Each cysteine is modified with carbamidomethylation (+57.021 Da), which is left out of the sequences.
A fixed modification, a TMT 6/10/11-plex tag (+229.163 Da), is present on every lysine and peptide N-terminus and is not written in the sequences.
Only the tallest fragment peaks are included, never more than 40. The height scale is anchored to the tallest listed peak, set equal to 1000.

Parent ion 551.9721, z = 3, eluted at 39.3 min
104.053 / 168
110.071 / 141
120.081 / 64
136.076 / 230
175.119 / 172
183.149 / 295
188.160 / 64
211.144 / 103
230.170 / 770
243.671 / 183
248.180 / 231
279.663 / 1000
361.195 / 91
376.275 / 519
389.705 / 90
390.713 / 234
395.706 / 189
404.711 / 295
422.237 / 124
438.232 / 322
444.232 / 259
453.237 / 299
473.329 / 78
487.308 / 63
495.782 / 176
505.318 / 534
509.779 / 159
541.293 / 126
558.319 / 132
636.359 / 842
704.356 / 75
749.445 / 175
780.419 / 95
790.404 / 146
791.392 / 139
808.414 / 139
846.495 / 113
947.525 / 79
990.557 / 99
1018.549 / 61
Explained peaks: y1 +K = 376.28 | y2 +E = 505.32 | y3 +M = 636.36 | y4 +I = 749.45 | y5 +P = 846.50 | b3 +RGD = 558.32 | b3++ = 279.66 | b4++ +Y = 361.20 | b5 +S = 808.41 | b5++ = 404.71 | b6++ +P = 453.24 | b7 +I = 1018.55 | b7++ = 509.78 | y2-H2O = 487.31 | b3-NH3 = 541.29 | b4-NH3 = 704.36 | b5-H2O = 790.40 | b5-NH3 = 791.39 | b5-H2O++ = 395.71 | b6-H2O++ = 444.23 | a5 = 780.42 | a7 = 990.56 | int(PI-CO) = 183.15 | int(PI) = 211.14 | M immonium = 104.05 | Y immonium = 136.08 | cleaved tag = 230.17
Call: RGDYSPIMEK
Confidence: very high
Modifications: only the fixed ones; Molecular formula: C67[13C]8H122N16[15N]2O21S; Theoretical neutral mass: 1652.8962 Da; Error: -1.0 ppm; Share of listed intensity explained: 78%; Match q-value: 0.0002; Protein match: Dipeptidyl peptidase 3 (DPP3, A0A669F1C1); Position in protein: 267-276; Species: Oreochromis niloticus; Stretches of unproven order: R1-D3

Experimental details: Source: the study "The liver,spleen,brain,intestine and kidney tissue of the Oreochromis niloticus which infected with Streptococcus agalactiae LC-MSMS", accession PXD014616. Source organism: Oreochromis niloticus niloticus. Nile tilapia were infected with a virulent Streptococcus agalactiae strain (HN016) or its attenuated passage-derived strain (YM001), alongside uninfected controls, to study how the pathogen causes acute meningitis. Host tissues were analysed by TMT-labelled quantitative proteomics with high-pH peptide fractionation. Experimental condition: fraction: 10. Digestion protease: trypsin. Tandem mass spectra were obtained on Q Exactive by means of HCD fragmentation.